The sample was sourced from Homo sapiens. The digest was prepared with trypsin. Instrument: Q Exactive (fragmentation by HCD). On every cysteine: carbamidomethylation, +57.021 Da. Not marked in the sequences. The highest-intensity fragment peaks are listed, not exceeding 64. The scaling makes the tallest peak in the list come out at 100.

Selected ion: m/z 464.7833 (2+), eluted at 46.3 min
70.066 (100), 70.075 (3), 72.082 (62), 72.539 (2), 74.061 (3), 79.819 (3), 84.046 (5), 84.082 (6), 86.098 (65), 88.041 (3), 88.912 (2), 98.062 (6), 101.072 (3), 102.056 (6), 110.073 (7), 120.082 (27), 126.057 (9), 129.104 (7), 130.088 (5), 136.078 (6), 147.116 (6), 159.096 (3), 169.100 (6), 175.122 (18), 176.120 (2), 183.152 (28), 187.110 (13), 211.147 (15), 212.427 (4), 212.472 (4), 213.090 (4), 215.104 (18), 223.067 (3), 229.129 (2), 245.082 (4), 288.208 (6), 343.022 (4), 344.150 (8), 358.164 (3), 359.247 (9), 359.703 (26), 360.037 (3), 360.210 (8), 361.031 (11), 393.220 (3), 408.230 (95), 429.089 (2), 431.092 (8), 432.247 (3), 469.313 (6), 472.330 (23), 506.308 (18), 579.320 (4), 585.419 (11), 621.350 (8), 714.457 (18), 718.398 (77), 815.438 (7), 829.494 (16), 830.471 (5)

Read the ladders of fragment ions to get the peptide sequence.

The neutral mass of the precursor (m/z 464.7833, 2+) is 927.552 Da.

y ladder from the C-terminus, baseline water + proton = 19.018:
y1 175.122: +156.104 = R
y2 288.208: +113.086 = L/I
y3 359.247: +71.039 = A
y4 472.330: +113.083 = L/I
y5 585.419: +113.089 = L/I
y6 714.457: +129.038 = E
y7 829.494: +115.037 = D
From the last y ion up to MH+: 99.07 = V

b series, N-terminal end first, starting from the mass of a proton (1.007):
b2 215.104: +214.097 = a gap that could be D + V
b3 344.150: +129.046 = E

The spectrum matches VDELLAIR, whose calculated mass is 927.539 Da. The steps do not tell L from I, so the letters chosen there are not shown by the ladders.

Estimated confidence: 0.99
Marked peaks: y1 at 175.122 | y2 at 288.208 | y3 at 359.247 | y4 at 472.330 | y5 at 585.419 | y6 at 714.457 | y7 at 829.494 | b2 at 215.104 | b3 at 344.150 | a2 at 187.110 | DEL internal at 358.164 | imm(V) at 72.082 | imm(E-18) at 84.046 | imm(L/I) at 86.098 | imm(D) at 88.041 | imm(E) at 102.056